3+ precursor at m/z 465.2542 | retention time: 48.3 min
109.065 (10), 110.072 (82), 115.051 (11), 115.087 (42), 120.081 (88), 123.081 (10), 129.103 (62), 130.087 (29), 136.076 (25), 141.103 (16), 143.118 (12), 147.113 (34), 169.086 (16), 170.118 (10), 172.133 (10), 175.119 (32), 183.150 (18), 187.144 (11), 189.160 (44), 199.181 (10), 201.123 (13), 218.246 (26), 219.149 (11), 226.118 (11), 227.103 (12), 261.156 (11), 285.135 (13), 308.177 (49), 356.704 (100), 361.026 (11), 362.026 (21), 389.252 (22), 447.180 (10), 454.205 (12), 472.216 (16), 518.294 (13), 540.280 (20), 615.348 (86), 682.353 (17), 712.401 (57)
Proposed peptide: NK(gg)DPIPPELTR
ID confidence: 99%
Molecular formula: C60H100N18O20
Calculated monoisotopic mass: 1392.7361 Da
Intensity explained: 38%
Neutral mass: 1392.741 Da
Assigned peaks:
y1	175.119
b4 2+	285.135
y5 2+	308.177
y6 2+	356.704
y3	389.252
b3-H2O	454.205
b3	472.216
y4	518.294
y5	615.348
b5	682.353
y6	712.401

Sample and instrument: The sample under study is from Homo sapiens. Sample conditions: strain: U2OS; material: cells; treatment: MG132 (proteasome inhibitor); dose: 10 µM; time: 4 h; medium: DMEM with 10% fetal bovine serum; extract: diGly (K-ε-GG) antibody enrichment; fraction: pool P1. Proteolysis was carried out with trypsin. Instrument: Q Exactive (fragmentation by HCD).